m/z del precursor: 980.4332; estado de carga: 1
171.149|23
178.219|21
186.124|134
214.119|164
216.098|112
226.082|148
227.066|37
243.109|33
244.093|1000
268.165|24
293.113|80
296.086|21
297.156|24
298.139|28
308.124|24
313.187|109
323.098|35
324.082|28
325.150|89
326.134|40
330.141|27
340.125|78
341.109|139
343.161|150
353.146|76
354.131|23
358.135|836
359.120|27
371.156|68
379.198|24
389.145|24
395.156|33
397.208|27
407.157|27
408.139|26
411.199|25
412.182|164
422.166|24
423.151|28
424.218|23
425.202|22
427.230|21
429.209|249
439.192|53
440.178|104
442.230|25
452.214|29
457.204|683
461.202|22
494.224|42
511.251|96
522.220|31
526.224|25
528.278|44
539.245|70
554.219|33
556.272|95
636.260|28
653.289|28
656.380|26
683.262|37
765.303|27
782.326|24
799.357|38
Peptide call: NENVVNEY [99%]
Modified residues: none; Theoretical neutral mass: 979.4247 Da; Share of listed intensity explained: 71%; Order taken from the database: N1-E2, N6-E7
Peaks accounted for: 186.124 internal NV-CO; 214.119 internal NV; 216.098 a2; 244.093 b2; 293.113 y2-H2O; 313.187 internal NVV; 325.150 internal ENV-H2O; 330.141 a3; 343.161 internal ENV; 358.135 b3; 407.157 y3-H2O; 427.230 internal NVVN; 429.209 a4; 439.192 b4-H2O; 440.178 b4-NH3; 442.230 internal ENVV; 457.204 b4; 528.278 a5; 539.245 b5-NH3; 556.272 b5; 653.289 b6-NH3; 782.326 b7-NH3; 799.357 b7

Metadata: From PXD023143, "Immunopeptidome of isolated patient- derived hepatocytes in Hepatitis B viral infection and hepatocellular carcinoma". The analysed material came from Homo sapiens. The study maps HLA class I peptides presented by primary hepatocytes isolated from liver tissue of patients with HBV infection and/or hepatocellular carcinoma, to find HBV-derived and tumour-associated antigen peptides for immunotherapy. Hepatocytes from tumour-free and tumour tissues were isolated without perfusion, HLA-I complexes were immunoprecipitated, and the eluted peptides were identified by LC-MS/MS. Experimental condition: extract: HLA-I bound peptides (immunoprecipitation). Enzyme: none (no digestion step). Fragmentation was carried out by HCD, with Orbitrap Fusion Lumos as the instrument.